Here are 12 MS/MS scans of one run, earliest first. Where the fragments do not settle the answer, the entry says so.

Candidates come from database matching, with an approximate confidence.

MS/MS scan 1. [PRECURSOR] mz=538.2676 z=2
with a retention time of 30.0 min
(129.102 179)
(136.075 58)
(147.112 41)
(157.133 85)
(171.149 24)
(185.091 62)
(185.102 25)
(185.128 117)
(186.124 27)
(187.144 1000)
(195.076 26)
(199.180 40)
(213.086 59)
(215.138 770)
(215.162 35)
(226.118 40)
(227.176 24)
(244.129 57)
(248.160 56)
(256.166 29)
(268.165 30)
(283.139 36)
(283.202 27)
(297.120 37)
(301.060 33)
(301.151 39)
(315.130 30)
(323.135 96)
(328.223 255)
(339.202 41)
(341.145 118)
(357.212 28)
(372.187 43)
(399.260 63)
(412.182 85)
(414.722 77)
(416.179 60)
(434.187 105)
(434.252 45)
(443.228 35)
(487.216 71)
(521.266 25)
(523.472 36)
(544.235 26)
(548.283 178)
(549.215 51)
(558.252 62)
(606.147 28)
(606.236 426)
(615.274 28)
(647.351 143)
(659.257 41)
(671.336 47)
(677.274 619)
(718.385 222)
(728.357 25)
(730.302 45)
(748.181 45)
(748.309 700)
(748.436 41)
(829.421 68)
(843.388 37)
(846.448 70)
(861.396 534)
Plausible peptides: {"TLLAAGDKDGD": "firm, 99%"}
Modifications: none
Formula: C44H74N12O19
Cleavages seen: 6 of 10
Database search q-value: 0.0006
Species: Mus musculus
Fragment ions:
m/z 434.187: y4
m/z 549.215: y5
m/z 606.236: y6
m/z 677.274: y7
m/z 748.309: y8
m/z 861.396: y9
m/z 215.138: b2
m/z 328.223: b3
m/z 399.260: b4
m/z 416.179: y4-H2O
m/z 659.257: y7-H2O
m/z 730.302: y8-H2O
m/z 843.388: y9-H2O
m/z 187.144: a2
m/z 157.133: int. LA-CO
m/z 185.128: int. LA
m/z 199.180: int. LL-CO
m/z 227.176: int. LL
m/z 244.129: int. DK
m/z 256.166: int. LAA
m/z 301.151: int. GDK
m/z 315.130: int. AAGD
m/z 372.187: int. AGDK

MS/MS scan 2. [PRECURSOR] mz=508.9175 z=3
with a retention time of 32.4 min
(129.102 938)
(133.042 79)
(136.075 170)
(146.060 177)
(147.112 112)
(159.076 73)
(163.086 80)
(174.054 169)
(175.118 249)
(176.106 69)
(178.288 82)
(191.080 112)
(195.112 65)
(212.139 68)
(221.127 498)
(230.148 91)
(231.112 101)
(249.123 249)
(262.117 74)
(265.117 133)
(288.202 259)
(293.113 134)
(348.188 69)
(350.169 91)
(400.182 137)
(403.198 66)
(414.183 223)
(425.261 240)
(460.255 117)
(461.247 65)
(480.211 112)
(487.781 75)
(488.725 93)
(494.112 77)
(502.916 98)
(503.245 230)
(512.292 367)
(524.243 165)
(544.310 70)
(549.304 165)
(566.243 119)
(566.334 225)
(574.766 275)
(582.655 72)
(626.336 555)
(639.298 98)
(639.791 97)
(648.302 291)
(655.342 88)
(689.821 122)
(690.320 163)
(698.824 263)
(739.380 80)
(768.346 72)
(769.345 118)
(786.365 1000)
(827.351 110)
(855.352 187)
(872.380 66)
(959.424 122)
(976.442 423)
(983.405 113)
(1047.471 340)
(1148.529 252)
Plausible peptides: {"KTFTAW[+3.9949]C[+57.0215]NSHLR": "good, 90%"}
Modifications: oxidation to kynurenine on W6 and carbamidomethylation on C7
Formula: C66H101N21O19S
Cleavages seen: 11 of 11
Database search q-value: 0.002
Fragment ions:
m/z 175.118: y1
m/z 288.202: y2
m/z 425.261: y3
m/z 512.292: y4
m/z 626.336: y5
m/z 786.365: y6
m/z 976.442: y7
m/z 488.725: y7 2+
m/z 1047.471: y8
m/z 524.243: y8 2+
m/z 1148.529: y9
m/z 574.766: y9 2+
m/z 648.302: y10 2+
m/z 698.824: y11 2+
m/z 230.148: b2
m/z 549.304: b5
m/z 739.380: b6
m/z 768.346: y6-H2O
m/z 769.345: y6-NH3
m/z 959.424: y7-NH3
m/z 480.211: y7-NH3 2+
m/z 566.243: y9-NH3 2+
m/z 639.298: y10-H2O 2+
m/z 639.791: y10-NH3 2+
m/z 689.821: y11-H2O 2+
m/z 690.320: y11-NH3 2+
m/z 212.139: b2-H2O
m/z 460.255: b4-H2O
m/z 461.247: b4-NH3
m/z 502.916: prec-H2O 3+
m/z 503.245: prec-NH3 3+
m/z 221.127: int. TF-CO
m/z 231.112: int. TF-H2O
m/z 249.123: int. TF
m/z 262.117: int. AW[+3.9949]
m/z 350.169: int. TFT
m/z 133.042: immonium C(cam)

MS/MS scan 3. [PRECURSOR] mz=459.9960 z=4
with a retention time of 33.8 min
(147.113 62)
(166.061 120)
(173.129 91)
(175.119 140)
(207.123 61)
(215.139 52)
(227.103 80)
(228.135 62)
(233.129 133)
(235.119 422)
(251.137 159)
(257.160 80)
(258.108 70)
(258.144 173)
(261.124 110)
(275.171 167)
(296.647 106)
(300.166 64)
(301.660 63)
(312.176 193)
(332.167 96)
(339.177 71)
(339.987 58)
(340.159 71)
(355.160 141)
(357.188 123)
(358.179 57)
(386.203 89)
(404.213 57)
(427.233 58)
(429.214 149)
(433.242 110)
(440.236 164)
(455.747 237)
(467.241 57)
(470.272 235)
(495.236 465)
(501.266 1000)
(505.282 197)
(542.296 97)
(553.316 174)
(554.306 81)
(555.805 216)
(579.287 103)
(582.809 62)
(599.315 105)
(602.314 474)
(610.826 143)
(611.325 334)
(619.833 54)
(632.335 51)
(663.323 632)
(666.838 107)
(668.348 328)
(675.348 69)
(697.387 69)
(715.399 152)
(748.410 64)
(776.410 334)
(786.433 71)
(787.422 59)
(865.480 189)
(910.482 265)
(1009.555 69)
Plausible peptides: {"K[+114.0429]NLEQTVK[+114.0429]DLQHR": "good, 90%"}
Modifications: a diglycine remnant of ubiquitin on K1 and a diglycine remnant of ubiquitin on K8
Formula: C76H129N27O26
Cleavages seen: 11 of 12
Fragment ions:
m/z 175.119: y1
m/z 312.176: y2
m/z 440.236: y3
m/z 553.316: y4
m/z 668.348: y5
m/z 910.482: y6
m/z 455.747: y6 2+
m/z 1009.555: y7
m/z 505.282: y7 2+
m/z 555.805: y8 2+
m/z 619.833: y9 2+
m/z 357.188: b2
m/z 470.272: b3
m/z 599.315: b4
m/z 610.826: y9-H2O 2+
m/z 611.325: y9-NH3 2+
m/z 675.348: y10-H2O 2+
m/z 339.177: b2-H2O
m/z 340.159: b2-NH3

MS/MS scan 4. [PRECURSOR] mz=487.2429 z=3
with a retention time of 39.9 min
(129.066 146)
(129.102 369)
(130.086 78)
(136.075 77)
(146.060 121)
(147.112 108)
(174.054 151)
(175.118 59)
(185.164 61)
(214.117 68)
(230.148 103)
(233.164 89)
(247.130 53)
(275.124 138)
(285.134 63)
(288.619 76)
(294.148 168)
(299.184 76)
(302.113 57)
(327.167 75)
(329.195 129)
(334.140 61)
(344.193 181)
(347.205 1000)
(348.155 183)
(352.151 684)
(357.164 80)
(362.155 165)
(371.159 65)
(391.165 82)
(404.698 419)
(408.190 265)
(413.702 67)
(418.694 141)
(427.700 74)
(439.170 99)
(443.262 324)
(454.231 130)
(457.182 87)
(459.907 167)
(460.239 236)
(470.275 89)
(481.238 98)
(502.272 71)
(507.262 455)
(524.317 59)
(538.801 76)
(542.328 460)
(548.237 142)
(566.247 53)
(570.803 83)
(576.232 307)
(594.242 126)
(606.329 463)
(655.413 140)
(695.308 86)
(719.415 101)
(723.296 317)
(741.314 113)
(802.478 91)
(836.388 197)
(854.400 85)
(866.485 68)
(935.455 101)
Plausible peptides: {"EW[+3.9949]HHFLVVNM[+15.9949]K": "good, 90%"}
Modifications: oxidation to kynurenine on W2 and oxidation on M10
Formula: C67H98N18O17S
Cleavages seen: 9 of 10
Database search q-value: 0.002
Fragment ions:
m/z 147.112: y1
m/z 294.148: y2
m/z 408.190: y3
m/z 507.262: y4
m/z 606.329: y5
m/z 719.415: y6
m/z 866.485: y7
m/z 502.272: y8 2+
m/z 570.803: y9 2+
m/z 457.182: b3
m/z 594.242: b4
m/z 741.314: b5
m/z 371.159: b5 2+
m/z 854.400: b6
m/z 427.700: b6 2+
m/z 129.102: y1-H2O
m/z 130.086: y1-NH3
m/z 230.148: y2-CH4SO
m/z 344.193: y3-CH4SO
m/z 391.165: y3-NH3
m/z 443.262: y4-CH4SO
m/z 542.328: y5-CH4SO
m/z 655.413: y6-CH4SO
m/z 802.478: y7-CH4SO
m/z 470.275: y8-CH4SO 2+
m/z 538.801: y9-CH4SO 2+
m/z 302.113: b2-H2O
m/z 439.170: b3-H2O
m/z 576.232: b4-H2O
m/z 288.619: b4-H2O 2+
m/z 723.296: b5-H2O
m/z 362.155: b5-H2O 2+
m/z 836.388: b6-H2O
m/z 418.694: b6-H2O 2+
m/z 935.455: b7-H2O
m/z 566.247: a4
m/z 481.238: prec-H2O 3+

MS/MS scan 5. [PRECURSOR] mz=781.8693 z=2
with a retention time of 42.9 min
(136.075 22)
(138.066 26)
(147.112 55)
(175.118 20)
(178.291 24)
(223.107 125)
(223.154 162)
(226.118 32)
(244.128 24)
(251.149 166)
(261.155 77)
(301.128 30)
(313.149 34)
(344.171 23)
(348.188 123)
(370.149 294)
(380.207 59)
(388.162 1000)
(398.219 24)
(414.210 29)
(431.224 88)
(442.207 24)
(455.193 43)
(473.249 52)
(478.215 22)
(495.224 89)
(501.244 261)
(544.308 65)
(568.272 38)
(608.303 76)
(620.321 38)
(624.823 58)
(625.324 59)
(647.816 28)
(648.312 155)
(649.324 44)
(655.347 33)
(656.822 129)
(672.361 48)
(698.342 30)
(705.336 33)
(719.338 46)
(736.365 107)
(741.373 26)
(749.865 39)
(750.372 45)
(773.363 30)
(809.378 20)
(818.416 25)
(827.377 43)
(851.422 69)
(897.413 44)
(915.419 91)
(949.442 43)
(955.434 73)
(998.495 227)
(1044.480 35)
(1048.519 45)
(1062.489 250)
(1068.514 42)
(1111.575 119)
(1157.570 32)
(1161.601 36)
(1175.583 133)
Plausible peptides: {"SYHIFYQIM[+31.9898]SNK": "good, 85%"}
Modifications: dioxidation on M9
Formula: C71H103N17O21S
Cleavages seen: 7 of 11
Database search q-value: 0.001
Fragment ions:
m/z 147.112: y1
m/z 261.155: y2
m/z 348.188: y3
m/z 915.419: y7
m/z 1062.489: y8
m/z 1175.583: y9
m/z 656.822: y10 2+
m/z 388.162: b3
m/z 501.244: b4
m/z 648.312: b5
m/z 244.128: y2-NH3
m/z 897.413: y7-H2O
m/z 1044.480: y8-H2O
m/z 1157.570: y9-H2O
m/z 647.816: y10-H2O 2+
m/z 370.149: b3-H2O
m/z 223.107: a2
m/z 473.249: a4
m/z 620.321: a5
m/z 773.363: prec-NH3 2+
m/z 223.154: int. HI-CO
m/z 251.149: int. HI
m/z 301.128: int. YH
m/z 398.219: int. HIF
m/z 414.210: int. YHI
m/z 136.075: immonium Y

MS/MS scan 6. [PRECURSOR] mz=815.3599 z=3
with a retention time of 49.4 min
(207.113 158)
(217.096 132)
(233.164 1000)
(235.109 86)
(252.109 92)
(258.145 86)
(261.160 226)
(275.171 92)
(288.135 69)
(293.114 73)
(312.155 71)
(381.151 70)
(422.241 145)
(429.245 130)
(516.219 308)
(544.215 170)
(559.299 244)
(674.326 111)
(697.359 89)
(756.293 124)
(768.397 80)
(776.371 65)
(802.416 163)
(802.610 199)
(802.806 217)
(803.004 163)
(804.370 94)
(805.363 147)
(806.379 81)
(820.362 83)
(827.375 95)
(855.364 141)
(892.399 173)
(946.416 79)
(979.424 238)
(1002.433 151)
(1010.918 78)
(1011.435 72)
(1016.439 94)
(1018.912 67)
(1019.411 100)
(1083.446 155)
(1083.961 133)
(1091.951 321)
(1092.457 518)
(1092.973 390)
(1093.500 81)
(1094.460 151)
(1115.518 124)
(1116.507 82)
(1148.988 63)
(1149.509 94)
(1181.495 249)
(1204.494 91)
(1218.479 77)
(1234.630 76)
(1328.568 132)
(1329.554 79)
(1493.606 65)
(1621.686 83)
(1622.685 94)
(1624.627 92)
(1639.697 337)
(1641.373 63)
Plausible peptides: {"FIYENHPDVFSDSSMDHFQK isolated at M+1": "good, 90%"}
Modifications: none
Formula: C110H151N27O35S
Cleavages seen: 14 of 19
Species: Mus musculus
Fragment ions:
m/z 275.171: y2
m/z 422.241: y3
m/z 559.299: y4
m/z 674.326: y5
m/z 805.363: y6
m/z 892.399: y7
m/z 979.424: y8
m/z 1094.460: y9
m/z 1181.495: y10
m/z 1328.568: y11
m/z 1639.697: y14
m/z 820.362: y14 2+
m/z 1091.951: y18 2+
m/z 261.160: b2
m/z 804.370: b6
m/z 1016.439: b8
m/z 1115.518: b9
m/z 1011.435: b17 2+
m/z 1148.988: b19 2+
m/z 258.145: y2-NH3
m/z 1622.685: y14-NH3
m/z 1083.446: y18-NH3 2+
m/z 1621.686: b14-NH3
m/z 1002.433: b17-H2O 2+
m/z 233.164: a2
m/z 776.371: a6
m/z 207.113: int. FS-CO
m/z 217.096: int. FS-H2O
m/z 235.109: int. FS
m/z 252.109: int. NH
m/z 293.114: int. YE
m/z 312.155: int. PDV
m/z 381.151: int. ENH
m/z 544.215: int. YENH
m/z 1092.457: y18 2+ iso1

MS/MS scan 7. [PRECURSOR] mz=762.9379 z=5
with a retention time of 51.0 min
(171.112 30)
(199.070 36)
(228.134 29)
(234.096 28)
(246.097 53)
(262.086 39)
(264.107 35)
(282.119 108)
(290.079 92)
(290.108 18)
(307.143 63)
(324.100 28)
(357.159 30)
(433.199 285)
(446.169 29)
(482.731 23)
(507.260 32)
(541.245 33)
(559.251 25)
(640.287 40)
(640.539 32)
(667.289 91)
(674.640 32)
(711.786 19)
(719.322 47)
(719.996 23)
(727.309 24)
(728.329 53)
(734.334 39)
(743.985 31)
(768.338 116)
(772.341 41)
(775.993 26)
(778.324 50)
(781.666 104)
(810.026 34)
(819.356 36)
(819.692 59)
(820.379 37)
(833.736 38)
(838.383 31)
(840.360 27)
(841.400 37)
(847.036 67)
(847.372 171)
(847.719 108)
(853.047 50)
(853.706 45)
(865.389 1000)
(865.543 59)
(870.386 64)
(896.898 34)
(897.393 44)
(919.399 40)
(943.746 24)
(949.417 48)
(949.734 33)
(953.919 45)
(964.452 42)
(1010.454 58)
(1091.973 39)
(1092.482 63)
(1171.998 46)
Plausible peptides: {"GSHPMC[+57.0215]K[+114.0429]EHEDEKINIYC[+57.0215]LTC[+57.0215]EVPTC[+57.0215]SLC[+57.0215]K isolated at M+1": "fair, 65%", "GSHPMC[+57.0215]KEHEDEK[+114.0429]INIYC[+57.0215]LTC[+57.0215]EVPTC[+57.0215]SLC[+57.0215]K isolated at M+1": "speculative, 35%"}
Species: Mus musculus
Fragment ions under the best match:
m/z 307.143: y2
m/z 507.260: y4
m/z 667.289: y5
m/z 768.338: y6
m/z 865.389: y7
m/z 433.199: y7 2+
m/z 964.452: y8
m/z 482.731: y8 2+
m/z 734.334: y12 2+
m/z 282.119: b3
m/z 711.786: b11 2+
m/z 840.360: b13 2+
m/z 896.898: b14 2+
m/z 953.919: b15 2+
m/z 1010.454: b16 2+
m/z 1091.973: b17 2+
m/z 728.329: b17 3+
m/z 1171.998: b18 2+
m/z 781.666: b18 3+
m/z 819.356: b19 3+
m/z 853.047: b20 3+
m/z 949.417: b22 3+
m/z 847.372: y7-H2O
m/z 264.107: b3-H2O
m/z 228.134: int. IN
m/z 262.086: int. TC[+57.0215]
m/z 290.079: int. C[+57.0215]E
m/z 324.100: int. YC[+57.0215]
m/z 446.169: int. PTC[+57.0215]S
m/z 559.251: int. PTC[+57.0215]SL
m/z 819.692: b19 3+ iso1
m/z 897.393: b14 2+ iso1
m/z 1092.482: b17 2+ iso1

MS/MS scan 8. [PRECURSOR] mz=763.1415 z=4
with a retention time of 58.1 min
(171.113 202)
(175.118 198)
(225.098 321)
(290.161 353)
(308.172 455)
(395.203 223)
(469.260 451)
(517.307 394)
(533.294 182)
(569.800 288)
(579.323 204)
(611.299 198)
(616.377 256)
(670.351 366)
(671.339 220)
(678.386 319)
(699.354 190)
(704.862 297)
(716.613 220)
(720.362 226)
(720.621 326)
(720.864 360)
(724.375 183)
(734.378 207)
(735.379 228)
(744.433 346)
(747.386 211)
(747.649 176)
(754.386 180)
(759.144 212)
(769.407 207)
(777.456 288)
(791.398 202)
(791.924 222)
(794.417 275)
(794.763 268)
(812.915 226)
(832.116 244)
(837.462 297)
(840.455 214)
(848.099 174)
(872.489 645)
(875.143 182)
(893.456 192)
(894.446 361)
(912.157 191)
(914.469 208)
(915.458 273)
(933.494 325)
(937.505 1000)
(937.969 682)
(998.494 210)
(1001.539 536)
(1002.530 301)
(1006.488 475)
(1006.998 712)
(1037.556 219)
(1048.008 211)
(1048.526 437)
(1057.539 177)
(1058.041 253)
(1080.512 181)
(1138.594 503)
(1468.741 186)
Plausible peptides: {"GIHSLAVVLM[+15.9949]HSYTWAQHEQQVGTLAR isolated at M+1": "firm, 99%"}
Modifications: oxidation on M10
Formula: C135H210N40O39S
Cleavages seen: 17 of 26
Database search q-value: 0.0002
Species: Mus musculus
Fragment ions:
m/z 175.118: y1
m/z 517.307: y5
m/z 616.377: y6
m/z 744.433: y7
m/z 872.489: y8
m/z 1001.539: y9
m/z 1138.594: y10
m/z 569.800: y10 2+
m/z 812.915: y14 2+
m/z 894.446: y15 2+
m/z 937.969: y16 2+
m/z 1006.488: y17 2+
m/z 671.339: y17 3+
m/z 914.469: y24 3+
m/z 720.362: y25 4+
m/z 171.113: b2
m/z 308.172: b3
m/z 395.203: b4
m/z 579.323: b6
m/z 290.161: b6 2+
m/z 678.386: b7
m/z 777.456: b8
m/z 754.386: b14-H2O 2+
m/z 1080.512: b19-NH3 2+
m/z 225.098: int. HS
m/z 1006.998: y17 2+ iso1

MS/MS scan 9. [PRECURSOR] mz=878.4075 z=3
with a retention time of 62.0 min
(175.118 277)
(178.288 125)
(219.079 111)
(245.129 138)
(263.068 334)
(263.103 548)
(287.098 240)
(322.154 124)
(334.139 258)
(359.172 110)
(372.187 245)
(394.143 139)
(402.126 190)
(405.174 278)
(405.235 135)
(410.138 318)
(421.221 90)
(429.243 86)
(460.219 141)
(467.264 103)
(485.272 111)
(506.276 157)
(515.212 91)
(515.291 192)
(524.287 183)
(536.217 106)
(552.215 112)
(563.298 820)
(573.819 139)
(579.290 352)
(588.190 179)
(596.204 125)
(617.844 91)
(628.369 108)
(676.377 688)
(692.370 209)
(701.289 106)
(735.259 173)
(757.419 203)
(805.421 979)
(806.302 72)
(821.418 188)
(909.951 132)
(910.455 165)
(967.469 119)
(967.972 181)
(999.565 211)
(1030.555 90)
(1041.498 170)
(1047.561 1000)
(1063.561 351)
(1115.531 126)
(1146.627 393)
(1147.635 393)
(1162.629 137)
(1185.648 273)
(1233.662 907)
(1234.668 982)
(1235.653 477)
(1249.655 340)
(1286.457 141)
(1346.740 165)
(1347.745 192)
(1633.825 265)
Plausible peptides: {"AAFDM[+15.9949]FDADGGGDISVK[+114.0429]ELGTVMR isolated at M+1": "firm, 99%"}
Modifications: oxidation on M5 and a diglycine remnant of ubiquitin on K17
Formula: C111H174N30O40S2
Cleavages seen: 13 of 23
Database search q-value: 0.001
Species: Mus musculus
Fragment ions:
m/z 175.118: y1
m/z 506.276: y4
m/z 563.298: y5
m/z 676.377: y6
m/z 805.421: y7
m/z 1047.561: y8
m/z 524.287: y8 2+
m/z 1146.627: y9
m/z 573.819: y9 2+
m/z 1233.662: y10
m/z 1346.740: y11
m/z 909.951: y17 2+
m/z 967.469: y18 2+
m/z 405.174: b4
m/z 552.215: b5
m/z 1286.457: b13
m/z 245.129: y4-NH3 2+
m/z 263.068: int. DM[+15.9949]
m/z 263.103: int. FD
m/z 287.098: int. DGGG
m/z 334.139: int. AFD
m/z 372.187: int. K[+114.0429]E
m/z 410.138: int. FDM[+15.9949]
m/z 429.243: int. SVK[+114.0429]
m/z 467.264: int. K[+114.0429]EL-H2O
m/z 485.272: int. K[+114.0429]EL
m/z 910.455: y17 2+ iso1
m/z 967.972: y18 2+ iso1
m/z 1147.635: y9 iso1
m/z 1234.668: y10 iso1
m/z 1347.745: y11 iso1

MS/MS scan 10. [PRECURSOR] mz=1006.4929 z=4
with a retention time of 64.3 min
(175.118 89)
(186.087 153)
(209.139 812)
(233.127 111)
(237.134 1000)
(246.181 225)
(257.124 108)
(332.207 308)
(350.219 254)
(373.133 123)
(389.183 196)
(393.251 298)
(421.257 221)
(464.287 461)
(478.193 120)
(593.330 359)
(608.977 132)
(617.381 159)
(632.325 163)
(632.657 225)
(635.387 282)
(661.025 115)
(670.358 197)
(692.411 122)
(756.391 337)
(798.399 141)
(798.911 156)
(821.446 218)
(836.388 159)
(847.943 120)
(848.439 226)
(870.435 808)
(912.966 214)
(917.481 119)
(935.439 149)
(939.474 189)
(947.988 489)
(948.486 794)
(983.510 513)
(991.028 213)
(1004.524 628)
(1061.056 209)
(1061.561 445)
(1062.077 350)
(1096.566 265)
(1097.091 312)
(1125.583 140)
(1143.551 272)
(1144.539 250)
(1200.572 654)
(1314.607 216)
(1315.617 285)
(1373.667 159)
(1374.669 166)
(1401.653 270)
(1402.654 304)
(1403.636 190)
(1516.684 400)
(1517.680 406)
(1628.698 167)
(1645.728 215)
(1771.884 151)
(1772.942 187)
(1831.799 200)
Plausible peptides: {"HVLATLGEKMKEEEVEALLAGQEDSNGC[+57.0215]INYEAFVK isolated at M+1": "good, 90%", "HVLATLGEKMKEEEVEALLAGQEDSN[+0.9840]GC[+57.0215]INYEAFVK": "speculative, 5%"}
Modifications: carbamidomethylation on C28
Formula: C174H277N45O60S2
Cleavages seen: 24 of 35
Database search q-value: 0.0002
Species: Mus musculus
Fragment ions under the best match:
m/z 246.181: y2
m/z 393.251: y3
m/z 464.287: y4
m/z 593.330: y5
m/z 756.391: y6
m/z 870.435: y7
m/z 983.510: y8
m/z 1143.551: y9
m/z 1200.572: y10
m/z 1314.607: y11
m/z 1401.653: y12
m/z 1516.684: y13
m/z 1645.728: y14
m/z 237.134: b2
m/z 350.219: b3
m/z 421.257: b4
m/z 635.387: b6
m/z 692.411: b7
m/z 821.446: b8
m/z 798.399: b14 2+
m/z 847.943: b15 2+
m/z 947.988: b17 2+
m/z 632.325: b17 3+
m/z 1004.524: b18 2+
m/z 1061.056: b19 2+
m/z 1628.698: y14-NH3
m/z 332.207: b3-H2O
m/z 617.381: b6-H2O
m/z 939.474: b17-NH3 2+
m/z 209.139: a2
m/z 186.087: int. GQ
m/z 257.124: int. AGQ
m/z 373.133: int. QED
m/z 389.183: int. EKM
m/z 478.193: int. NYEA
m/z 632.657: b17 3+ iso1
m/z 848.439: b15 2+ iso1
m/z 948.486: b17 2+ iso1
m/z 1061.561: b19 2+ iso1
m/z 1315.617: y11 iso1
m/z 1402.654: y12 iso1
m/z 1517.680: y13 iso1

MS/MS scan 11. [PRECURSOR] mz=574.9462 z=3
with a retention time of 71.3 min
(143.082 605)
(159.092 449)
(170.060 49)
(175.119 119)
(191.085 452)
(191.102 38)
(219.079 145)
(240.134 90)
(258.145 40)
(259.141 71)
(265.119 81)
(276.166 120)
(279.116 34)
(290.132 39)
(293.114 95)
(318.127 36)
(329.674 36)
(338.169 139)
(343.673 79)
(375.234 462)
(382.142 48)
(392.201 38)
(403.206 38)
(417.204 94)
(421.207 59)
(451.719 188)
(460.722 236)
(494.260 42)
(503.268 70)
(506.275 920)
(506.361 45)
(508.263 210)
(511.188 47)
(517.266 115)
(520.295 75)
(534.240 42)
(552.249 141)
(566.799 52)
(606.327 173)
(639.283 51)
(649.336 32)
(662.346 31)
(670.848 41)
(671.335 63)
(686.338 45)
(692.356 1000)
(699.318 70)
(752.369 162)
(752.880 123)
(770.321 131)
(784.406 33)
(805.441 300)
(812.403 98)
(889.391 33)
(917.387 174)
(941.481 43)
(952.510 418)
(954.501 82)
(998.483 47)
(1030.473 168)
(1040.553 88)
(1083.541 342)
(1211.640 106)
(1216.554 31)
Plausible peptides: {"SMYEKMFLWMVTR isolated at M+1": "fair, 80%", "AM[+15.9949]YEKMFLWMVTR isolated at M+1": "speculative, 20%"}
Fragment ions under the best match:
m/z 175.119: y1
m/z 276.166: y2
m/z 375.234: y3
m/z 506.275: y4
m/z 692.356: y5
m/z 805.441: y6
m/z 952.510: y7
m/z 1083.541: y8
m/z 1211.640: y9
m/z 606.327: y9 2+
m/z 670.848: y10 2+
m/z 752.369: y11 2+
m/z 219.079: b2
m/z 382.142: b3
m/z 511.188: b4
m/z 639.283: b5
m/z 770.321: b6
m/z 917.387: b7
m/z 1030.473: b8
m/z 1216.554: b9
m/z 259.141: y2-NH3
m/z 338.169: y5-NH3 2+
m/z 191.085: a2
m/z 889.391: a7
m/z 240.134: int. EK-H2O
m/z 258.145: int. EK
m/z 265.119: int. YE-CO
m/z 279.116: int. MF
m/z 290.132: int. WM-CO
m/z 293.114: int. YE
m/z 318.127: int. WM
m/z 392.201: int. MFL
m/z 421.207: int. YEK
m/z 520.295: int. KMFL
m/z 552.249: int. MYEK
m/z 159.092: immonium W

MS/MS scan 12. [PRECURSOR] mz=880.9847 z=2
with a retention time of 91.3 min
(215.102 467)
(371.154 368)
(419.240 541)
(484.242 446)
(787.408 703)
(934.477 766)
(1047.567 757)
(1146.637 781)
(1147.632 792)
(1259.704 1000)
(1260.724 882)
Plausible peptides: {"DVRQRLGASLGSLSSGR isolated at M+2": "tentative, 50%"}
Fragment ions:
m/z 1260.724: y13
m/z 215.102: b2

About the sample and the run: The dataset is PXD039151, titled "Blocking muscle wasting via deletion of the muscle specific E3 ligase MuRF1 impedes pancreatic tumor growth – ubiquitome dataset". The biological material was derived from Mus musculus. Tibialis anterior muscles pooled per group (3-6 mice), proteins extracted and trypsin digested, diGly (K-ε-GG) peptides enriched with the PTMScan Ubiquitin Remnant Motif kit, LC-MS/MS on Orbitrap Fusion Lumos. Experimental condition: material: tibialis anterior muscle (pooled); extract: diGly (K-ε-GG) ubiquitin remnant peptide enrichment. Protease: trypsin. Fragmentation: HCD; instrument: Orbitrap Fusion Lumos.